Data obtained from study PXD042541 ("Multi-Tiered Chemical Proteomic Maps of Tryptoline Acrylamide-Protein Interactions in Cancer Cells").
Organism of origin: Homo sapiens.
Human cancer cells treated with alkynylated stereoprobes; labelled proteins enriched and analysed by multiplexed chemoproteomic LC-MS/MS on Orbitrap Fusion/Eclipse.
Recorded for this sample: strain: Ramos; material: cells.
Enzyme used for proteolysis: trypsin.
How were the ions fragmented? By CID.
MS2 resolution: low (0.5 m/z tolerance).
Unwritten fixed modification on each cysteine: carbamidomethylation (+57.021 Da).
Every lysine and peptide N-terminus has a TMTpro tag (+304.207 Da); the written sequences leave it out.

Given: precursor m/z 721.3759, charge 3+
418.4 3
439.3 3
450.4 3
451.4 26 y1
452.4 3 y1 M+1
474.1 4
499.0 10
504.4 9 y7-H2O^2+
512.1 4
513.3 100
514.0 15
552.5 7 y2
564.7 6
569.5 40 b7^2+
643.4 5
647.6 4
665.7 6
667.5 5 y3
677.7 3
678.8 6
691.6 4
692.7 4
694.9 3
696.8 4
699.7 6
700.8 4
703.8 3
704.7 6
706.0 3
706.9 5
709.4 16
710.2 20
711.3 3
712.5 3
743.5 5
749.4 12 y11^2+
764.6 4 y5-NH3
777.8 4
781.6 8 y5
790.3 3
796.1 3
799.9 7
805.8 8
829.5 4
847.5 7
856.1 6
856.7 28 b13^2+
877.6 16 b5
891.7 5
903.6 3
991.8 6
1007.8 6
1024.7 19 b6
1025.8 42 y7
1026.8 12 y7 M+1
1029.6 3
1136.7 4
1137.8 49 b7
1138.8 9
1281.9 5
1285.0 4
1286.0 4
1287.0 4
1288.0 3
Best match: MDDPNFIPFGGDTK
Conf.: confident
Modified residues: only the fixed ones; Chemical formula: C85[13C]14H150N18[15N]4O29S; Theoretical neutral mass: 2161.1011 Da; Mass error: +2.2 ppm; Share of listed intensity explained: 44%; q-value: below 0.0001; Protein match: Transforming acidic coiled-coil-containing protein 3 (TACC3, Q9Y6A5); Position in protein: 410-423; Protein's organism: Homo sapiens